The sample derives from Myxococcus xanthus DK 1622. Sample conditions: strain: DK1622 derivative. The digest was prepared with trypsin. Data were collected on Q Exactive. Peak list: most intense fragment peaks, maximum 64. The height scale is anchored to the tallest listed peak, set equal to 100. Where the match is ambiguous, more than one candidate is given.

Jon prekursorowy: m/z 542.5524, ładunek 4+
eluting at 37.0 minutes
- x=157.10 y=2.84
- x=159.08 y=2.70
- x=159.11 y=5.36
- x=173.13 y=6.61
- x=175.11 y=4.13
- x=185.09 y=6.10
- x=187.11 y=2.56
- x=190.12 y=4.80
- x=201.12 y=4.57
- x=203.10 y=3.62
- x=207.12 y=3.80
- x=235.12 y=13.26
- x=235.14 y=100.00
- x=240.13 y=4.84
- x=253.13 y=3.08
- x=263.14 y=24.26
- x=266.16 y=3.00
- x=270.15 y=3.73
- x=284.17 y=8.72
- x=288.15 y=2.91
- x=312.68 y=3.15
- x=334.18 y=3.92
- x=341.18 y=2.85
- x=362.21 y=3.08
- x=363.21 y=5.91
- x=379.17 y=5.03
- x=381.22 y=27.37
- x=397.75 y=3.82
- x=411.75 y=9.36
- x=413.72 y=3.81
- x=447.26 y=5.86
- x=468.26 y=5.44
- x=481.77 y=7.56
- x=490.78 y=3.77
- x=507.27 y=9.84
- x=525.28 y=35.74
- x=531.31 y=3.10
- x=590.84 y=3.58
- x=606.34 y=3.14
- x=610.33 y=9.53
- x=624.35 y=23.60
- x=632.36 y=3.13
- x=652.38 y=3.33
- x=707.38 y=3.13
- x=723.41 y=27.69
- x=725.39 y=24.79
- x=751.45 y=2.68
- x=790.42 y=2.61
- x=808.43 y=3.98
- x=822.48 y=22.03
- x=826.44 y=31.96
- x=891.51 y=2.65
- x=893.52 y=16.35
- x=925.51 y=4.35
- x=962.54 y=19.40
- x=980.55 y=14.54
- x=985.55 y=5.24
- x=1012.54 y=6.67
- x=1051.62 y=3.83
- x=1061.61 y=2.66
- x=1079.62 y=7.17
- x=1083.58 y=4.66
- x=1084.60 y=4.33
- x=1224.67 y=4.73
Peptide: YVAAVRPDLVASVTTVGSPHK
Match probability: 99%
Other candidates: none
Modified residues: none | Molecular formula: C97H159N27O29 | Precursor mass error: +0.4 ppm | Share of listed intensity explained: 68% | Bonds covered: 13 of 20 | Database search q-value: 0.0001 | Observed mass: 2166.180 Da | Order not fixed by the main ion series: Y1-V2, A4-L9, H20-K21
Peak identities:
- a2, 235.14
- y5, 525.28
- y8, 826.44
- y3, 381.22
- y7, 725.39
- b2, 263.14
- y6, 624.35
- int. PH, 235.12
- y5-H2O, 507.27
- y2, 284.17
- y10, 1012.54
- int. VT-CO, 173.13
- int. SP, 185.09
- y3-H2O, 363.21
- y4, 468.26
- int. SV-CO, 159.11
- b9, 985.55
- int. GSPH, 379.17
- b12-H2O, 1224.67
- y11, 1083.58
- int. VT, 201.12
- y9, 925.51
- int. TT-CO, 175.11
- y8-H2O, 808.43
- b3, 334.18
- y8++, 413.72
- int. PH-CO, 207.12
- int. SVT-H2O, 270.15
- int. TT, 203.10
- y6++, 312.68
- y6-H2O, 606.34
- y7-H2O, 707.38
- y2-H2O, 266.16
- int. SVT, 288.15
- int. VGSP, 341.18
- int. VG, 157.10
- int. AS, 159.08
- int. SV, 187.11